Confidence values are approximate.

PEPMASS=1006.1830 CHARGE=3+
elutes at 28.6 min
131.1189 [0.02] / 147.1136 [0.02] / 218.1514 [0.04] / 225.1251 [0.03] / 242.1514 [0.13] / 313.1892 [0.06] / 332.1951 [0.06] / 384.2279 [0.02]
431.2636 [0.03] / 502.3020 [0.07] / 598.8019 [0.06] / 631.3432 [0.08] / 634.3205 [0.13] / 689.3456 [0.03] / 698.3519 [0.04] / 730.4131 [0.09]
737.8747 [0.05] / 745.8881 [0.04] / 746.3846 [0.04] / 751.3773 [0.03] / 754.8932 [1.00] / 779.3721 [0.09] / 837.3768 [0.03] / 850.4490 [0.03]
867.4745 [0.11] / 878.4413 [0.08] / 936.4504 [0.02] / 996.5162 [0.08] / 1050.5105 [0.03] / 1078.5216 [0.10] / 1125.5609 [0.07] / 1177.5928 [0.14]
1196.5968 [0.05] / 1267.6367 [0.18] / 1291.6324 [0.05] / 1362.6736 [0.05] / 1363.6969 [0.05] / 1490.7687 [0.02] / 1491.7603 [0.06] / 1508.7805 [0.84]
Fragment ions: 754.8932 -> y14++, 1508.7805 -> b14, 1267.6367 -> b12, 242.1514 -> internal QL, 1491.7603 -> b14-NH3, 1362.6736 -> y13-H2O, 746.3846 -> y14-NH3++, 218.1514 -> y2, 745.8881 -> y14-H2O++, 1490.7687 -> b14-H2O, 147.1136 -> y1
Assignment: DVNPQTSIEPSVQLKC[+57.0215]PGDILQGGQHAK (confidence 60%)
Observed mass: 3015.527 Da

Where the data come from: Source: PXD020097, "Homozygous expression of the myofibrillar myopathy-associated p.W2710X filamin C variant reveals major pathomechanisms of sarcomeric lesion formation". The sample was obtained from Mus musculus. Experimental condition: material: soleus muscle fiber sarcoplasm, laser-microdissected; extract: tryptic digest. Digestion protease: trypsin. For these measurements the instrument was Q Exactive.